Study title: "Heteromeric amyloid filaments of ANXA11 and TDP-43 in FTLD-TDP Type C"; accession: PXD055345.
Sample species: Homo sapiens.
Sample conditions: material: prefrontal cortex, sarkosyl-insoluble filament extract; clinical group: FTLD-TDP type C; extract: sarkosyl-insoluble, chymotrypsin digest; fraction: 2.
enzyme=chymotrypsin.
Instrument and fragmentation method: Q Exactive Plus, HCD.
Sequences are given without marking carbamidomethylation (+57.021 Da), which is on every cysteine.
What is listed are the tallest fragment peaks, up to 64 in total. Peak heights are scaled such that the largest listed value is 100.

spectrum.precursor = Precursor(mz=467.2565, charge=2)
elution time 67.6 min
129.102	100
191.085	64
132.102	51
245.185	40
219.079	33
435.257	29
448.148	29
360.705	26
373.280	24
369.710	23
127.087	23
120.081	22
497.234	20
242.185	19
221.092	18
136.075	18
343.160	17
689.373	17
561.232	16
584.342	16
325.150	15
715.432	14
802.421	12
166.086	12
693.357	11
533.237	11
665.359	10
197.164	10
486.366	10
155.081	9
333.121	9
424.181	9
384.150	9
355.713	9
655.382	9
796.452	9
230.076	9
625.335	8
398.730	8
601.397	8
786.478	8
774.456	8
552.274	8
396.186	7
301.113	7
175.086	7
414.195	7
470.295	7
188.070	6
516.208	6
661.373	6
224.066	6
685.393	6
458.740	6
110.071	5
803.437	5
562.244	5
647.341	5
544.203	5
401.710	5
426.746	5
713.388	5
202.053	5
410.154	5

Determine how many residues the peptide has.
Residues: 8.

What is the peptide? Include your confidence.
M(ox)ANDLKLL
Reliability: very high
Alternative assignments: none

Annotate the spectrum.
132.102 → y1
245.185 → y2
373.280 → y3
486.366 → y4
601.397 → y5
715.432 → y6
786.478 → y7
219.079 → b2
333.121 → b3
448.148 → b4
561.232 → b5
802.421 → b7
401.710 → b7 2+
155.081 → b2-CH4SO
384.150 → b4-CH4SO
497.234 → b5-CH4SO
544.203 → b5-NH3
191.085 → a2
533.237 → a5
435.257 → precursor-CH4SO 2+
458.740 → precursor-NH3 2+
301.113 → int(AND)
343.160 → int(NDL)
414.195 → int(ANDL)
470.295 → int(DLKL)

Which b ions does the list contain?
b2, b3, b4, b5 and b7.